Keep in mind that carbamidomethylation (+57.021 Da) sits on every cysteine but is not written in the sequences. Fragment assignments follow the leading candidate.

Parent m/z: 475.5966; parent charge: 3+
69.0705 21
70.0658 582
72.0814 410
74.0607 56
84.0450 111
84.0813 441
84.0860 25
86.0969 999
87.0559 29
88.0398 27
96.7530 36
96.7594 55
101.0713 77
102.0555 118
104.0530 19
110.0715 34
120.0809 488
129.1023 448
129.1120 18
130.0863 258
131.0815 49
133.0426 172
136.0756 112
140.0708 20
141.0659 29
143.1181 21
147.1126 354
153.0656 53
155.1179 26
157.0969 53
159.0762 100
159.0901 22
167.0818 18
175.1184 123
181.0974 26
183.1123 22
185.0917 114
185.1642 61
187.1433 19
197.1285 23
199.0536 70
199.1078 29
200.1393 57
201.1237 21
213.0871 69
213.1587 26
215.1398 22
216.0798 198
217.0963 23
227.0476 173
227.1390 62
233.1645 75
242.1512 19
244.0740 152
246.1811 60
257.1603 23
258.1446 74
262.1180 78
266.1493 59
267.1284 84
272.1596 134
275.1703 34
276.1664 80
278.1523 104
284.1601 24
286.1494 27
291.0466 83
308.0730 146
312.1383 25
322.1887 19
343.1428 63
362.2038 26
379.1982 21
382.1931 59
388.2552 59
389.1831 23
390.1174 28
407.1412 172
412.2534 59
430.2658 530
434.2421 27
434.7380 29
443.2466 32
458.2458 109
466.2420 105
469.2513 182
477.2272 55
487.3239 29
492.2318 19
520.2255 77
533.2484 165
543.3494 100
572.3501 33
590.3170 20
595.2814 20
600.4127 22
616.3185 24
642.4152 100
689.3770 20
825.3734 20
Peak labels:
147.11 → y1 +K
74.06 → y1++
275.17 → y2 +Q
388.26 → y3 +I
487.32 → y4 +V
600.41 → y5 +I
286.15 → b2 +ER
595.28 → b5 +PPD
825.37 → b7 +TE
129.10 → y1-H2O
130.09 → y1-NH3
257.16 → y2-H2O
258.14 → y2-NH3
102.06 → a1
443.25 → internal TEIV
466.24 → internal RPPD
70.07 → imm P
72.08 → imm V
84.05 → imm E-H2O
84.08 → imm K-NH3
86.10 → imm L/I
88.04 → imm D
101.07 → imm Q
129.11 → imm R
ID: ERPPDTEIVIQK
Estimated confidence: 0.99
Formula: C62H105N17O21
Calculated mass: 1423.7671 Da
Cleavages seen: 7 of 11
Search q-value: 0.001
Neutral mass: 1423.768 Da
Residues whose order the peaks leave open: E1-R2, P3-D5, T6-E7
Probable co-eluting peptide: CM[+15.9949]VIPSVK, charge 2, m/z 475.25; its peaks: y2 246.18, b2 308.07, b3 407.14, y4 430.27, b4 520.23, y5 543.35, y6 642.42

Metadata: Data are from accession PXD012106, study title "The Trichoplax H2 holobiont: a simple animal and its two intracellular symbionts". This one is from Trichoplax sp. H2. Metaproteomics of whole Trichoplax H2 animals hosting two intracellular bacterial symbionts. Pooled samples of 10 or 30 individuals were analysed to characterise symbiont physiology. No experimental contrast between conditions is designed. Digestion protease: trypsin. Spectra were recorded on Q Exactive using HCD fragmentation.